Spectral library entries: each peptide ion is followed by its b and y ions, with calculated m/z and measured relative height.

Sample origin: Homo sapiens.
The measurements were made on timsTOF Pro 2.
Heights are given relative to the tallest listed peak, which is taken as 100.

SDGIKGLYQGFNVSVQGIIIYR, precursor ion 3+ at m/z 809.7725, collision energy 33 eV
[282.679,30] <y4^2+>
[338.182,9] <y2>
[431.761,39] <y7^2+>
[451.266,9] <y3>
[481.295,25] <y8^2+>
[481.751,14] <b9^2+>
[510.261,21] <b10^2+>
[558.288,10] <b6>
[564.350,55] <y4>
[583.796,27] <b11^2+>
[640.817,19] <b12^2+>
[671.372,45] <b7>
[677.434,8] <y5>
[690.351,24] <b13^2+>
[733.867,41] <b14^2+>
[734.456,8] <y6>
[834.436,53] <b8>
[862.515,100] <y7>
[961.583,84] <y8>
[962.494,17] <b9>
[1019.516,20] <b10>
[1048.615,40] <y9>
[1147.683,8] <y10>
[1166.584,34] <b11>
[1261.726,19] <y11>
[1280.627,9] <b12>
[1565.796,56] <b15>

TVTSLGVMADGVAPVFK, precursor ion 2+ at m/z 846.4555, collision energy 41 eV
[201.123,47] <b2>
[294.181,37] <y2>
[302.171,61] <b3>
[389.203,34] <b4>
[490.302,90] <y4>
[502.287,16] <b5>
[559.309,6] <b6>
[561.340,100] <y5>
[658.377,44] <b7>
[660.408,7] <y6>
[717.429,31] <y7>
[789.417,6] <b8>
[832.456,33] <y8>
[860.455,6] <b9>
[903.493,50] <y9>
[975.482,6] <b10>
[1032.503,17] <b11>
[1034.534,64] <y10>
[1131.571,13] <b12>
[1133.602,24] <y11>
[1190.624,32] <y12>
[1303.708,31] <y13>
[1390.740,15] <y14>
[1491.788,6] <y15>

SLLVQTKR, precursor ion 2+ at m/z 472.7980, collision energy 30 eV
[201.123,100] <b2>
[404.262,29] <y3>
[532.320,78] <y4>
[631.389,59] <y5>
[744.473,48] <y6>

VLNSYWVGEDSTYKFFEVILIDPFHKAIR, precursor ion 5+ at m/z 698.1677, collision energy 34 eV
[213.160,73] <b2>
[312.701,54] <y5^2+>
[359.240,29] <y3>
[386.235,58] <y6^2+>
[414.235,60] <b4>
[434.761,82] <y7^2+>
[487.335,31] <y4>
[492.275,70] <y8^2+>
[548.817,65] <y9^2+>
[577.298,11] <b5>
[605.359,100] <y10^2+>
[624.394,28] <y5>
[661.901,35] <y11^2+>
[711.435,25] <y12^2+>
[763.377,83] <b6>
[771.462,48] <y6>
[868.515,62] <y7>
[983.542,63] <y8>
[1096.626,58] <y9>
[1209.710,35] <y10>
[1322.794,26] <y11>

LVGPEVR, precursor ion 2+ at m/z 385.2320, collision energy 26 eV
[213.160,19] <b2>
[274.187,26] <y2>
[403.230,15] <y3>
[500.283,15] <y4>
[557.304,100] <y5>
[656.373,18] <y6>

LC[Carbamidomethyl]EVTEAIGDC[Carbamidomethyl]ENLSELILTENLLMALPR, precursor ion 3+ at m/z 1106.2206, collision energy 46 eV
[272.172,35] <y2>
[385.256,97] <y3>
[403.165,29] <b3>
[456.293,49] <y4>
[502.233,82] <b4>
[587.333,69] <y5>
[700.417,18] <y6>
[803.360,76] <b7>
[813.502,60] <y7>
[916.444,15] <b8>
[927.544,67] <y8>
[1035.069,100] <y18^2+>
[1056.587,29] <y9>
[1157.635,38] <y10>
[1248.524,14] <b11>
[1270.719,18] <y11>
[1604.693,14] <b14>

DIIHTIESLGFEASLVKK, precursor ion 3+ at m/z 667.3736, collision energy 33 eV
[275.208,75] <y2>
[374.276,43] <y3>
[411.721,36] <b7^2+>
[461.274,37] <y8^2+>
[479.261,29] <b4>
[487.360,62] <y4>
[489.785,12] <y9^2+>
[540.290,100] <b10^2+>
[574.392,27] <y5>
[580.309,14] <b5>
[589.843,35] <y11^2+>
[613.824,40] <b11^2+>
[645.429,25] <y6>
[678.346,12] <b12^2+>
[693.393,28] <b6>
[774.472,22] <y7>
[822.436,37] <b7>
[909.468,21] <b8>
[921.540,52] <y8>
[978.562,42] <y9>
[1079.573,22] <b10>
[1091.646,12] <y10>
[1178.678,11] <y11>

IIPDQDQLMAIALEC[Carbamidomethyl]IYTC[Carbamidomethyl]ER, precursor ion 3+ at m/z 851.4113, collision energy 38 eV
[464.192,46] <y3>
[565.240,41] <y4>
[728.303,81] <y5>
[749.855,85] <y12^2+>
[1001.418,100] <y7>
[1125.561,74] <b10>
[1130.460,32] <y8>
[1243.545,81] <y9>
[1309.682,59] <b12>
[1314.582,29] <y10>

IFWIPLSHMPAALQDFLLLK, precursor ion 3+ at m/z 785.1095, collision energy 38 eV
[261.160,41] <b2>
[373.281,11] <y3>
[447.239,62] <b3>
[486.365,28] <y4>
[566.342,22] <y10^2+>
[614.869,47] <y11^2+>
[633.433,24] <y5>
[748.460,11] <y6>
[748.918,26] <y13^2+>
[792.434,55] <y14^2+>
[876.519,14] <y7>
[897.503,41] <y16^2+>
[954.045,100] <y17^2+>
[989.603,41] <y8>
[994.551,22] <b8>
[1047.566,46] <b18^2+>
[1120.619,23] <y19^2+>
[1131.677,11] <y10>
[1228.730,50] <y11>
[1359.771,10] <y12>
[1496.829,51] <y13>
[1583.861,12] <y14>

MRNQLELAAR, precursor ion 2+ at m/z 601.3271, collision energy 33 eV
[246.156,100] <y2>
[317.193,40] <y3>
[402.192,91] <b3>
[430.277,95] <y4>
[530.250,72] <b4>
[559.320,75] <y5>
[643.334,18] <b5>
[672.404,91] <y6>
[772.377,58] <b6>
[800.462,18] <y7>
[885.461,18] <b7>
[914.505,63] <y8>
[1027.535,86] <b9>

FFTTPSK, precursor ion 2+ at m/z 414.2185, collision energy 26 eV
[234.145,51] <y2>
[331.198,100] <y3>
[432.245,76] <y4>
[497.239,36] <b4>
[533.293,71] <y5>
[680.361,47] <y6>

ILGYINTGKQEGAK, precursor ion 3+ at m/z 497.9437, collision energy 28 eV
[275.171,55] <y3>
[466.743,100] <y9^2+>
[523.285,50] <y10^2+>
[532.273,77] <y5>
[604.817,23] <y11^2+>
[633.328,77] <y12^2+>
[660.367,40] <y6>
[689.870,16] <y13^2+>
[717.389,18] <y7>
[818.437,69] <y8>
[932.480,92] <y9>
[1045.564,16] <y10>
[1208.627,18] <y11>